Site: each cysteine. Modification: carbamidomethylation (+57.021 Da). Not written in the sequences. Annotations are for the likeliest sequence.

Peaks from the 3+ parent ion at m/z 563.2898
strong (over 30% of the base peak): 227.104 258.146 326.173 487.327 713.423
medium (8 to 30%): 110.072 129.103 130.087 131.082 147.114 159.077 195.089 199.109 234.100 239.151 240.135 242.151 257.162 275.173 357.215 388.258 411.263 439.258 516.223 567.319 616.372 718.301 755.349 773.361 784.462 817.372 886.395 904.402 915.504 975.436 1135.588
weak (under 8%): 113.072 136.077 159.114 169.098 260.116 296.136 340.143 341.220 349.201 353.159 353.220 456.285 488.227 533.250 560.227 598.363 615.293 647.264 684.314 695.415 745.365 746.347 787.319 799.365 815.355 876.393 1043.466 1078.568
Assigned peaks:
immonium H 110.072
y1-H2O 129.103
y1-NH3 130.087
a2 131.082
immonium Y 136.077
y1 147.114
b2 159.077
internal-AP 169.098
internal-HG 195.089
internal-PE-CO 199.109
internal-PE 227.104
b3-H2O 240.135
internal-LQ 242.151
y2-H2O 257.162
b3 258.146
y2 275.173
internal-GTH 296.136
internal-PEV 326.173
internal-VLQ 341.220
internal-GTHG 353.159
y6^2 357.215
y3 388.258
internal-PEVL 439.258
y4 487.327
b10^2 488.227
internal-PEVLQ 567.319
y5-H2O 598.363
y5 616.372
y6-H2O 695.415
y6 713.423
a8 745.365
b8-H2O 755.349
b8 773.361
y7 784.462
b9-H2O 886.395
b9 904.402
y8 915.504
b10 975.436
y9 1078.568
y10 1135.588
Top hit: ASVGTHGYMAPEVLQK
Probability: 99%
Modified residues: none
Chemical formula: C74H118N20O23S
Calculated mass: 1686.8399 Da
Precursor error: +4.5 ppm
Bonds covered: 12 of 15
Neutral mass: 1686.848 Da
Order not shown by the fragments: A1-S2, G4-H6

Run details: Sample species: Homo sapiens. Precursors were fragmented using HCD.